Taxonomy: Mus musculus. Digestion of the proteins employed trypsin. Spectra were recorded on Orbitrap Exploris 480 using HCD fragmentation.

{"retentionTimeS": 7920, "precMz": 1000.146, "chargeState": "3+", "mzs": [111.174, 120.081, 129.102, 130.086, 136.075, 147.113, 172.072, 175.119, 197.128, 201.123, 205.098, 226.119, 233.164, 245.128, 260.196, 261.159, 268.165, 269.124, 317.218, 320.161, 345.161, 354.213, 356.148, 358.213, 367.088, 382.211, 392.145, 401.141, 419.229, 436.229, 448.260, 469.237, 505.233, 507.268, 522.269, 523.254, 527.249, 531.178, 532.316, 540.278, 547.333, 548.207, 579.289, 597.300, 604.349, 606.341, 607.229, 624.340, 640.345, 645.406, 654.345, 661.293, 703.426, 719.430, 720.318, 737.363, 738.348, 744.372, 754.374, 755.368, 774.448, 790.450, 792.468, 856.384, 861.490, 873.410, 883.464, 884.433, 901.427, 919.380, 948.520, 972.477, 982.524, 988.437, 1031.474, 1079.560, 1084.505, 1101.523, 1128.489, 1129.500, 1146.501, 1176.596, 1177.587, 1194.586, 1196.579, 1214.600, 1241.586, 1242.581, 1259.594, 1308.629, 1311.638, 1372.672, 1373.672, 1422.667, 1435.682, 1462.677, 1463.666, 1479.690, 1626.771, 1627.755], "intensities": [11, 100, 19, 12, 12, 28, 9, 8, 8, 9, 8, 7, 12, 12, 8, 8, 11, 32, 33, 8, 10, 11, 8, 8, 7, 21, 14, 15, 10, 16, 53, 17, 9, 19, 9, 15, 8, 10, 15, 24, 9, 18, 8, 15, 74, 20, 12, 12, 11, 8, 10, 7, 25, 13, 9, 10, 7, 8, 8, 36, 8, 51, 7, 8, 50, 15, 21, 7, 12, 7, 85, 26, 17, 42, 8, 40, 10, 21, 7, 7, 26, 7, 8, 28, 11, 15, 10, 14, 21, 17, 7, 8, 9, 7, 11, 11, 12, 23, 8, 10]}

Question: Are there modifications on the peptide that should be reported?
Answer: No.

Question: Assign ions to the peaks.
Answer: 147.113 [y1] | 260.196 [y2] | 317.218 [y3] | 448.260 [y4] | 547.333 [y5] | 604.349 [y6] | 703.426 [y7] | 790.450 [y8] | 861.490 [y9] | 948.520 [y10] | 1079.560 [y11] | 1194.586 [y12] | 1308.629 [y13] | 1422.667 [y14] | 1479.690 [y15] | 1626.771 [y16] | 540.278 [b6] | 755.368 [b8] | 1031.474 [b10] | 1146.501 [b11] | 1259.594 [b12] | 1372.672 [b13] | 129.102 [y1-H2O] | 130.086 [y1-NH3] | 1462.677 [y15-NH3] | 522.269 [b6-H2O] | 523.254 [b6-NH3] | 737.363 [b8-H2O] | 738.348 [b8-NH3] | 884.433 [b9-H2O] | 1128.489 [b11-H2O] | 1241.586 [b12-H2O] | 1242.581 [b12-NH3] | 172.072 [int(GN)] | 201.123 [int(LS)] | 205.098 [int(FG)] | 233.164 [int(LF-CO)] | 261.159 [int(LF)] | 269.124 [int(PGN)] | 345.161 [int(GVMG)] | 382.211 [int(PGNL)] | 392.145 [int(FED)] | 401.141 [int(GNND)] | 505.233 [int(FEDI)] | 597.300 [int(PGNLSQ)] | 120.081 [immonium F] | 1129.500 [b11-H2O 13C] | 1373.672 [b13 13C]

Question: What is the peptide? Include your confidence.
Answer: ASPGNLSQFEDILFGNNDMSASVGVMGIK
Assignment confidence: 0.99
Probably co-isolated: ITAFVPNDGC[Carbamidomethyl]LNFIEENDEVLVAGFGR (3+), giving 175.119 [y1] | 436.229 [y4] | 507.268 [y5] | 532.316 [b5] | 606.341 [y6] | 1176.596 [y11]